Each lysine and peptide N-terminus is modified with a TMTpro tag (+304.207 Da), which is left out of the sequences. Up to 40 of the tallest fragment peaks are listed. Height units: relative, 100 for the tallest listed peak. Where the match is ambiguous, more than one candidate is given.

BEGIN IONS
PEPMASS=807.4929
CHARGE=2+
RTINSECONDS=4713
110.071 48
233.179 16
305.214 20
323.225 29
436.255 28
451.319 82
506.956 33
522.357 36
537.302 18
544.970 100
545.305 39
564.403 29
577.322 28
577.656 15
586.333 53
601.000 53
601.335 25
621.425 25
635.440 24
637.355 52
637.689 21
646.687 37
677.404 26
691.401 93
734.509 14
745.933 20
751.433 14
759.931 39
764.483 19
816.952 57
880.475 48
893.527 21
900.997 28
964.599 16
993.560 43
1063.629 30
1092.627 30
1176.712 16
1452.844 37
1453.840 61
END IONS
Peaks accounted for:
- 451.319: y1
- 522.357: y2
- 621.425: y3
- 734.509: y4
- 964.599: y6
- 436.255: b1
- 537.302: b2
- 751.433: b4
- 880.475: b5
- 993.560: b6
- 1092.627: b7
- 305.214: tag ion
Top hit: MTLTEIVAK (confident)
Mods: only the fixed ones
Molecular formula: C60[13C]14H130N12[15N]4O20S
Calculated monoisotopic mass: 1612.9719 Da
Explained intensity: 26%
Cleavages seen: 8 of 8

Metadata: The protein sample was treated with trypsin for digestion. MS instrument: Orbitrap Fusion Lumos.